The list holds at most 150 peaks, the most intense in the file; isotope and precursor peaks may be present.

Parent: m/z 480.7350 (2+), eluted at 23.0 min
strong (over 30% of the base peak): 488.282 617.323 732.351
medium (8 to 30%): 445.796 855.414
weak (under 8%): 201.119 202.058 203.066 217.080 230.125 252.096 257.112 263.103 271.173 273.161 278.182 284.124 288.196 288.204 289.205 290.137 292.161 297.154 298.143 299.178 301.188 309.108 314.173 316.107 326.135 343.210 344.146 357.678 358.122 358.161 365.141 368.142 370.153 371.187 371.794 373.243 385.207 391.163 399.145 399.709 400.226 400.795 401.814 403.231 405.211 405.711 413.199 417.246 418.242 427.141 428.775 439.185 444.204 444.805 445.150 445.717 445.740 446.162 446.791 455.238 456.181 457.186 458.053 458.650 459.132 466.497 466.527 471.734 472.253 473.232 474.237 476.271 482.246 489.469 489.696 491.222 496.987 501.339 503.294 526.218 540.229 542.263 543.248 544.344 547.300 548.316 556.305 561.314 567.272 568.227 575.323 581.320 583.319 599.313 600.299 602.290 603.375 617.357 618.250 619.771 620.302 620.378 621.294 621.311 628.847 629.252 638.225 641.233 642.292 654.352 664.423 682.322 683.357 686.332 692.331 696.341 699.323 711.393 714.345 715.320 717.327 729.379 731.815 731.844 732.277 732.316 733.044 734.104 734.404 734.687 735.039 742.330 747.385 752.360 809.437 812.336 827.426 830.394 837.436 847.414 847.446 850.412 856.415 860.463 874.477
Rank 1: DLDEAELR (prob. 99%)
Precursor mass error: -0.6 ppm; Bonds covered: 5 of 7
Annotation:
* 271.173 = y2-NH3
* 288.204 = y2
* 314.173 = int. AEL
* 326.135 = b3-H2O
* 344.146 = b3
* 357.678 = y6-H2O++
* 358.161 = int. LDE
* 417.246 = y3
* 471.734 = p-H2O++
* 488.282 = y4
* 526.218 = b5-H2O
* 599.313 = y5-H2O
* 600.299 = y5-NH3
* 617.323 = y5
* 714.345 = y6-H2O
* 715.320 = y6-NH3
* 732.351 = y6
* 827.426 = y7-H2O

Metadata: The analysed material came from Caulobacter vibrioides NA1000. The sample: strain: NA1000; medium: PYE. The proteins underwent trypsin digestion. Spectra from timsTOF Pro.